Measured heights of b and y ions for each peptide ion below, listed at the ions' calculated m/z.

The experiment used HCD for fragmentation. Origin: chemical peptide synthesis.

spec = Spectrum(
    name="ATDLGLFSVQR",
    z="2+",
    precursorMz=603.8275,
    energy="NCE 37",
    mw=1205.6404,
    mz=[173.092, 175.119, 288.119, 303.178, 318.677, 401.203, 402.246, 458.225, 489.278, 636.346, 749.430, 806.452, 919.536, 1034.563],
    height=[10, 15, 27, 7, 1, 1, 7, 3, 25, 59, 24, 100, 22, 25],
    annotation=["b2", "y1", "b3", "y2", "y5 2+", "b4", "y3", "b5", "y4", "y5", "y6", "y7", "y8", "y9"]
)

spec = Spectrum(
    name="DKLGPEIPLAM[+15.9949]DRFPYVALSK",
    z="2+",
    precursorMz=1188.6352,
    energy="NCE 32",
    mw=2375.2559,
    mz=[147.113, 234.145, 244.129, 347.229, 357.213, 414.235, 418.266, 511.287, 517.334, 640.330, 680.398, 753.414, 777.451, 812.432, 850.467, 963.551, 1010.532, 1015.524, 1080.620, 1115.583, 1181.623, 1195.647, 1342.682, 1413.719, 1623.856],
    height=[16, 36, 35, 28, 33, 28, 54, 6, 19, 43, 7, 100, 22, 9, 7, 7, 10, 9, 30, 9, 15, 8, 8, 6, 45],
    annotation=["y1", "y2", "b2", "y3", "b3", "b4", "y4", "b5", "y5", "b6", "y6", "b7", "y7", "y14 2+", "b8", "b9", "y18 2+", "b18 2+", "y9", "b20 2+", "b11", "y10", "y11", "y12", "y14"]
)

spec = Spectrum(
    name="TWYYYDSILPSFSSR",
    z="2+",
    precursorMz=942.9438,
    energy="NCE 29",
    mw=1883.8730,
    mz=[175.119, 288.134, 349.183, 451.198, 614.261, 680.336, 793.420, 906.504, 993.536, 1108.563, 1271.627, 1434.690, 1597.753],
    height=[21, 86, 8, 36, 8, 100, 45, 14, 28, 39, 35, 18, 15],
    annotation=["y1", "b2", "y3", "b3", "b4", "y6", "y7", "y8", "y9", "y10", "y11", "y12", "y13"]
)

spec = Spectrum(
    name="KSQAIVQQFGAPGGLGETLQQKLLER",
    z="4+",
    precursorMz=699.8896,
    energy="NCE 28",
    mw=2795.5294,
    mz=[264.661, 304.162, 314.195, 344.193, 378.224, 415.230, 417.246, 442.253, 515.788, 528.314, 544.298, 546.977, 564.840, 570.656, 579.817, 627.382, 638.686, 657.872, 714.414, 742.925, 755.441, 771.436, 819.962, 855.481, 883.500, 883.992, 957.526, 1021.555, 1030.568, 1087.589, 1158.627],
    height=[1, 1, 3, 1, 6, 2, 2, 6, 4, 11, 7, 59, 1, 4, 4, 11, 2, 4, 2, 5, 8, 8, 100, 6, 9, 32, 13, 3, 2, 3, 8],
    annotation=["b5 2+", "y2", "b6 2+", "b3", "b7 2+", "b4", "y3", "b8 2+", "b9 2+", "b5", "b10 2+", "y15 3+", "y9 2+", "y16 3+", "b11 2+", "b6", "y18 3+", "y11 2+", "y12 2+", "y13 2+", "b7", "y14 2+", "y15 2+", "y16 2+", "b8", "y17 2+", "y18 2+", "y19 2+", "b9", "b10", "b11"]
)

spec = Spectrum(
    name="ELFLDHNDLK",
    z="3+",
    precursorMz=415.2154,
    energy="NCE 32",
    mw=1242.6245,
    mz=[147.113, 243.134, 260.197, 313.666, 371.180, 375.224, 427.722, 489.267, 501.256, 557.798, 626.326, 741.353, 854.437, 1001.505],
    height=[52, 4, 100, 21, 34, 5, 44, 21, 22, 1, 29, 45, 9, 1],
    annotation=["y1", "b2", "y2", "y5 2+", "y6 2+", "y3", "y7 2+", "y4", "y8 2+", "y9 2+", "y5", "y6", "y7", "y8"]
)

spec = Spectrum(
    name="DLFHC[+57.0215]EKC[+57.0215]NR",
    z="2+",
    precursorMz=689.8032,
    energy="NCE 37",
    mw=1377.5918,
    mz=[175.119, 229.118, 433.684, 449.193, 502.213, 575.748, 577.287, 632.290, 706.330, 866.361, 1003.420, 1150.488],
    height=[26, 17, 5, 8, 59, 9, 25, 6, 25, 100, 47, 9],
    annotation=["y1", "b2", "y6 2+", "y3", "y7 2+", "y8 2+", "y4", "y9 2+", "y5", "y6", "y7", "y8"]
)

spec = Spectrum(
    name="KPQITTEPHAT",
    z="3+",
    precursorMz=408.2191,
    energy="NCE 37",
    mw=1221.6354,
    mz=[120.066, 177.610, 191.103, 213.111, 226.155, 284.676, 328.156, 328.162, 354.214, 425.214, 467.298, 554.257, 568.345, 655.305, 669.393, 756.352],
    height=[10, 6, 3, 2, 66, 2, 62, 62, 100, 91, 59, 3, 11, 6, 8, 2],
    annotation=["y1", "b3 2+", "y2", "y4 2+", "b2", "b5 2+", "y6 2+", "y3", "b3", "y4", "b4", "y5", "b5", "y6", "b6", "y7"]
)

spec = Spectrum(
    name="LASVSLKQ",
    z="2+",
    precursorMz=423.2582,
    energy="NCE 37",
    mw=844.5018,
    mz=[147.076, 185.128, 238.147, 272.160, 275.171, 371.229, 388.255, 458.261, 475.287, 574.356, 661.388, 732.425],
    height=[29, 65, 1, 12, 100, 3, 13, 10, 30, 5, 10, 6],
    annotation=["y1", "b2", "y4 2+", "b3", "y2", "b4", "y3", "b5", "y4", "y5", "y6", "y7"]
)

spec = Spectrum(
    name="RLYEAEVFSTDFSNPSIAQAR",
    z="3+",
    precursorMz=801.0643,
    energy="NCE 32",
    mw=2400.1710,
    mz=[175.119, 246.156, 270.192, 371.714, 374.215, 381.693, 428.735, 431.227, 433.256, 445.252, 504.761, 548.277, 558.336, 562.298, 633.336, 645.368, 742.421, 762.378, 773.365, 856.464, 861.446, 943.496, 1008.515, 1090.564, 1095.547, 1196.595, 1205.591, 1306.639, 1311.622, 1393.671, 1458.690, 1545.722, 1659.765],
    height=[8, 7, 1, 22, 8, 3, 2, 7, 1, 27, 4, 3, 12, 6, 7, 16, 100, 42, 5, 23, 55, 28, 25, 10, 7, 3, 7, 4, 25, 4, 3, 2, 4],
    annotation=["y1", "y2", "b2", "y7 2+", "y3", "b6 2+", "y8 2+", "b7 2+", "b3", "y4", "b8 2+", "b9 2+", "y5", "b4", "b5", "y6", "y7", "b6", "b13 2+", "y8", "b7", "y9", "b8", "y10", "b9", "b10", "y11", "y12", "b11", "y13", "b12", "b13", "b14"]
)

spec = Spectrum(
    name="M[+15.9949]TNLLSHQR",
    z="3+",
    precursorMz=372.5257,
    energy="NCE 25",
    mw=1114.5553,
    mz=[175.119, 220.622, 249.090, 264.138, 303.178, 320.680, 377.222, 434.243, 440.236, 484.767, 527.268, 640.353],
    height=[56, 25, 18, 100, 32, 62, 71, 85, 42, 56, 97, 46],
    annotation=["y1", "y3 2+", "b2", "y4 2+", "y2", "y5 2+", "y6 2+", "y7 2+", "y3", "y8 2+", "y4", "y5"]
)

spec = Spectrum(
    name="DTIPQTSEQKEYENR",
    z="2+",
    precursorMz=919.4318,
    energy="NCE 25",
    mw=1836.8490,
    mz=[175.119, 217.082, 289.162, 330.166, 418.204, 427.219, 581.268, 642.297, 656.325, 706.326, 710.310, 754.852, 811.394, 838.405, 861.918, 872.400, 966.464, 1095.506, 1128.553, 1182.539, 1257.596, 1283.586, 1411.645, 1420.659, 1508.698, 1549.702],
    height=[1, 3, 3, 1, 1, 1, 3, 1, 1, 1, 2, 100, 5, 2, 7, 1, 2, 1, 1, 3, 1, 3, 1, 1, 12, 1],
    annotation=["y1", "b2", "y2", "b3", "y3", "b4", "y4", "y10 2+", "b6", "y11 2+", "y5", "y12 2+", "y13 2+", "y6", "y14 2+", "b8", "y7", "y8", "b10", "y9", "b11", "y10", "y11", "b12", "y12", "b13"]
)